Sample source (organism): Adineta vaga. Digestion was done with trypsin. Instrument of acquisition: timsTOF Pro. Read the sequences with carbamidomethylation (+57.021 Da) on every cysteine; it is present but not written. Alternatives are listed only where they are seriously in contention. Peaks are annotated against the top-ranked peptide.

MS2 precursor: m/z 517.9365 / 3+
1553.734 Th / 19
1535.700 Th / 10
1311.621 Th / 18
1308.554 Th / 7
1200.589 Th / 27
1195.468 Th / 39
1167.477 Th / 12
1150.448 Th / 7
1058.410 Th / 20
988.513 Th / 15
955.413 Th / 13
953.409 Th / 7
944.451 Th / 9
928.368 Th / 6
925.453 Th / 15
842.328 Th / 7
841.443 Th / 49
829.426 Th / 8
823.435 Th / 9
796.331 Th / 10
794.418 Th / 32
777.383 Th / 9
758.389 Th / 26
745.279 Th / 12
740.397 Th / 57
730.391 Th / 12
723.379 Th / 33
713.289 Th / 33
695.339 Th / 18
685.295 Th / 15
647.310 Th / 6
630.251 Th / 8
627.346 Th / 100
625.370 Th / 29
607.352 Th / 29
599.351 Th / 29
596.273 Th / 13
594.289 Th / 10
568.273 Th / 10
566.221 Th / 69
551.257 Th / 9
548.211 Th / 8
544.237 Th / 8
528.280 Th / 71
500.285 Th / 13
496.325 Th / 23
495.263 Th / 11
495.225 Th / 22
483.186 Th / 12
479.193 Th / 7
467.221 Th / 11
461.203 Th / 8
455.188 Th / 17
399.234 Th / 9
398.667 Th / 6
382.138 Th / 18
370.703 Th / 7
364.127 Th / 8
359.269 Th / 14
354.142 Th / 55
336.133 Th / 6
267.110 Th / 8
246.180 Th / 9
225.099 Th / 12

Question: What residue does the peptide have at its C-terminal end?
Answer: Lysine, i.e. K.

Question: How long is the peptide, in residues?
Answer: It contains 13 residues.

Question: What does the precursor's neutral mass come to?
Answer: In daltons, 1550.788, from (m/z − 1.00728) × 3.

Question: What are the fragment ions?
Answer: 399.234: b3, 495.263: y4, 500.285: a4, 528.280: b4, 568.273: y10-H2O^2, 599.351: a5, 627.346: b5, 723.379: y6, 730.391: a6, 758.389: b6, 777.383: y7-NH3, 794.418: y7, 829.426: b7, 925.453: y8, 944.451: b8

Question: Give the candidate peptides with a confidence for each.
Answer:
1. REIEVMADLNHPK, probability 0.99

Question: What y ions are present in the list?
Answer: y4, y6, y7 and y8.